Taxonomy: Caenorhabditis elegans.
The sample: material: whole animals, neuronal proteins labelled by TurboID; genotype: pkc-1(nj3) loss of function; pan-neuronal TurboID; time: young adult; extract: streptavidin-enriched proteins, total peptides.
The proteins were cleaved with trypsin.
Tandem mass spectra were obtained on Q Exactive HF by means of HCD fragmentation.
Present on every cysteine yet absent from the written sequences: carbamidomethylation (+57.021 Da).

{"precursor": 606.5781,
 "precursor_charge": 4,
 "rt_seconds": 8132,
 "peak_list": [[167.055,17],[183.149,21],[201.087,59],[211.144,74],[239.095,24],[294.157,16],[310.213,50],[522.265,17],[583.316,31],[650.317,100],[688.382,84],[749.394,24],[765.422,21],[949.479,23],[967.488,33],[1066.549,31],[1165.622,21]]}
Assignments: 765.422 = y6, 967.488 = y8 +SD, 1066.549 = y9 +V, 1165.622 = y10 +V, 583.316 = y10 2+, 688.382 = y12 2+ +PL, 294.157 = b3 +GHV, 522.265 = b5 +ID, 650.317 = b6 +Q, 749.394 = b7 +V, 949.479 = b9 +AE, 183.149 = internal PL-CO, 201.087 = internal AE, 211.144 = internal PL, 310.213 = internal VPL
Candidates: {"GHVIDQVAEVPLVVSDKVESFR": 0.90}
Mass error: -1.0 ppm; Protein: Large ribosomal subunit protein uL4 (rpl-4, O02056); Protein positions: 140-161